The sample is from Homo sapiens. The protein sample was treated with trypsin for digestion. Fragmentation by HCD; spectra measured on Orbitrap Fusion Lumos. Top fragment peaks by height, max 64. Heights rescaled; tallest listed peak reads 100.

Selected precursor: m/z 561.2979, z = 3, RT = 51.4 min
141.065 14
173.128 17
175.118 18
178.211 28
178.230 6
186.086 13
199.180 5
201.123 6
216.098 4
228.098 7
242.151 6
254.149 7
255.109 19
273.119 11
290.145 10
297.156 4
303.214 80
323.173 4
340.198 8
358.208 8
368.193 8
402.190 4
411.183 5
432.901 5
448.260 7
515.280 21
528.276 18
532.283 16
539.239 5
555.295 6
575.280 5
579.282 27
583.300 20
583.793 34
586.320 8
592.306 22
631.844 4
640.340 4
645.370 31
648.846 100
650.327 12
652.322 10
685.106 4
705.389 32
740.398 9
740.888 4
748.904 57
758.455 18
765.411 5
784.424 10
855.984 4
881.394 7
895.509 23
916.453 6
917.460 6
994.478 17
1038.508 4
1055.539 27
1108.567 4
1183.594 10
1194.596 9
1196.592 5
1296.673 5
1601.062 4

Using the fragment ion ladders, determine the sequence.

The 3+ precursor ion, m/z 561.2979, has neutral mass 1680.872 Da.

y series (read from the C-terminus; start 19.018, water plus a proton):
y1 175.118: +156.100 = R
y2 303.214: +128.096 = K
y4 532.283: +229.069 = tentatively D + N, order unknown
y5 645.370: +113.087 = L/I
y6 758.455: +113.085 = L/I
y7 895.509: +137.054 = H
y8 1055.539: +160.030 = C(+57.02)
y9 1183.594: +128.055 = Q
y10 1296.673: +113.079 = L/I
From the end of the y ladder to the whole peptide (MH+): 385.21 = an open gap

Start at 1.007 (a proton) and follow the b series from the N-terminus:
b? 186.086: +185.079 = tentatively A + N, or G + Q, order unknown
b? 273.119: +87.033 = S

The complement of y 1296.673 lies 113.09 from b 273.119: L/I

So far the sequence reads [185.079 Da]SLLQC(+57.02)HLL[229.069 Da]KR, with masses in place of the unread parts. L = Leu or Ile.

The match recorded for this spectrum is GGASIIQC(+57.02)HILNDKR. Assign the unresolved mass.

GGA weighs 185.080, for the gap of 185.079.
ND weighs 229.070, for the gap of 229.069.
Whole peptide: calculated 1680.873 Da, measured 1680.872.

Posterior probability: 0.99
Peak labels: {"y1": 175.118, "y2": 303.214, "y4": 532.283, "y5": 645.370, "y6": 758.455, "y7": 895.509, "y7²⁺": 448.260, "y8": 1055.539, "y8²⁺": 528.276, "y9": 1183.594, "y9²⁺": 592.306, "y10": 1296.673, "y10²⁺": 648.846, "y11²⁺": 705.389, "y12²⁺": 748.904, "y13²⁺": 784.424, "b3": 186.086, "b4": 273.119, "y8-NH3": 1038.508, "y9-H2O²⁺": 583.300, "y9-NH3²⁺": 583.793, "y10-NH3²⁺": 640.340, "y12-NH3²⁺": 740.398, "b4-H2O": 255.109, "b5-H2O": 368.193, "precursor-H2O³⁺": 555.295, "SI-CO internal": 173.128, "SI internal": 201.123, "GAS internal": 216.098, "IQ internal": 242.151, "C(+57.02)HI internal": 411.183, "IQC(+57.02)H internal": 539.239}